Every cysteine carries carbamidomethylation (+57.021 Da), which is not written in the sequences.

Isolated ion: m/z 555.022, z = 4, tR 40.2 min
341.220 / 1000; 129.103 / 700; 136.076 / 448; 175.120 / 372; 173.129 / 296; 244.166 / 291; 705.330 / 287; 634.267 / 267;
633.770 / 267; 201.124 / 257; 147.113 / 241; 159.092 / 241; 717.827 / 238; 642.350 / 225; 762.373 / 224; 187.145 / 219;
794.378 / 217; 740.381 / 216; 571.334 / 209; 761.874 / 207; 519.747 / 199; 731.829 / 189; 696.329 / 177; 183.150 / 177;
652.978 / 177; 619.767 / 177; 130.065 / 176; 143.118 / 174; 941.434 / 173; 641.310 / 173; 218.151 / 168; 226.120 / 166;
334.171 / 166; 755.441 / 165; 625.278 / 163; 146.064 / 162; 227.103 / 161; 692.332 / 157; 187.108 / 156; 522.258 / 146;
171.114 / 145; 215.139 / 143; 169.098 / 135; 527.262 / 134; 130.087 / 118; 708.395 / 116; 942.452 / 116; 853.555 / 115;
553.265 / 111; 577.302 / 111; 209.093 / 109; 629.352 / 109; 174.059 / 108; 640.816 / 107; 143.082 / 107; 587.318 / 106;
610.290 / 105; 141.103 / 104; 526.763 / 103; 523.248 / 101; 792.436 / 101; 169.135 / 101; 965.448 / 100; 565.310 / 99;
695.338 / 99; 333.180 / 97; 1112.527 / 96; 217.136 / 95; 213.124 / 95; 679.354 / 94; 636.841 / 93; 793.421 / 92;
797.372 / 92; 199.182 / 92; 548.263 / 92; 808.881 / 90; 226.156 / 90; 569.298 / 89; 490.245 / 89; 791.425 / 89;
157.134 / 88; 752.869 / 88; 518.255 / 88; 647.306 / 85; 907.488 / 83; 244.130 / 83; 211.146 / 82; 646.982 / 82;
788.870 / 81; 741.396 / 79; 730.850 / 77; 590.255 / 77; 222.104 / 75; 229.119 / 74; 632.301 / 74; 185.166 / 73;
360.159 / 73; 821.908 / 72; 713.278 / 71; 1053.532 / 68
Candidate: DKQWHLEGSFPVLATEPPK, carrying a calcium ion in place of two protons (+37.947 Da) at an undetermined site [fairly confident]
Source protein: Beta-crystallin B1 (CRYBB1, P53674) | Protein positions: 234-252 | Organism: Homo sapiens | Measured neutral mass: 2216.059 Da
Fragment annotation: {"129.103": "y1-H2O", "130.087": "y1-NH3", "147.113": "y1", "159.092": "immonium W", "171.114": "y3++", "226.120": "b2-H2O", "226.156": "y2-H2O", "227.103": "b2-NH3", "244.130": "b2", "244.166": "y2", "341.220": "y3", "633.770": "b10++", "634.267": "b10++ isotope", "642.350": "y6", "695.338": "b5", "696.329": "y13-H2O++", "705.330": "y13++", "731.829": "b12++", "752.869": "y14-H2O++", "755.441": "y7", "761.874": "y14++", "762.373": "y14++ isotope", "821.908": "y15-NH3++"}

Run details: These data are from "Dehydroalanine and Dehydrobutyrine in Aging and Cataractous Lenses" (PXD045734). Origin (species): Homo sapiens. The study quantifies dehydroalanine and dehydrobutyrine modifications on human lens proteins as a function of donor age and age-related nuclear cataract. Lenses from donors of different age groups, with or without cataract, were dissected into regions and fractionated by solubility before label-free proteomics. Sample conditions: material: lens fiber cells; extract: urea-insoluble fraction. Digestion was done with trypsin. The mass spectrometer used was Q Exactive, with HCD as the fragmentation method.